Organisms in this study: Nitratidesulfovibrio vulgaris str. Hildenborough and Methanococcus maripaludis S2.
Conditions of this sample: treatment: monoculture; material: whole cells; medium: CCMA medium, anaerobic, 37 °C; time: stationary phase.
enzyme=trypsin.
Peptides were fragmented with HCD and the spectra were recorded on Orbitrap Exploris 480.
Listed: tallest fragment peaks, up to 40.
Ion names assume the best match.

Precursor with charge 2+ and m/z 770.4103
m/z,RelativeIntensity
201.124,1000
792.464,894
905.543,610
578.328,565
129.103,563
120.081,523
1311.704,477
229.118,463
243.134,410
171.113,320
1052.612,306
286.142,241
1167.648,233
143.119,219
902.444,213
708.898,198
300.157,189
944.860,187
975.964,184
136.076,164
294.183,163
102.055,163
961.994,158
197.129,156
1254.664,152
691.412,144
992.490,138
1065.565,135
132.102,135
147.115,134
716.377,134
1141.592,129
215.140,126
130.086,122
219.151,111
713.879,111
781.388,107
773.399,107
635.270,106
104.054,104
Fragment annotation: 147.115 = y1; 294.183 = y2; 578.328 = y5; 691.412 = y6; 792.464 = y7; 905.543 = y8; 1052.612 = y9; 1167.648 = y10; 1254.664 = y11; 1311.704 = y12; 229.118 = b2; 286.142 = b3; 635.270 = b6; 129.103 = y1-H2O; 130.086 = y1-NH3; 201.124 = a2; 143.119 = internal LG-CO; 171.113 = internal LG; 197.129 = internal LT-H2O; 215.140 = internal LT; 120.081 = imm(F)
Ranked matches:
1) DLGSDFLTIGNLFK 0.99
Modified residues: none
Molecular formula: C71H110N16O22
Calculated mass: 1538.7981 Da
Error: +5.2 ppm
Explained intensity: 71%
Backbone bonds with an ion: 10 of 13
Protein match: NH(3)-dependent NAD(+) synthetase (nadE, Q6LXK1)
Location: 156-169
Taxon: Methanococcus maripaludis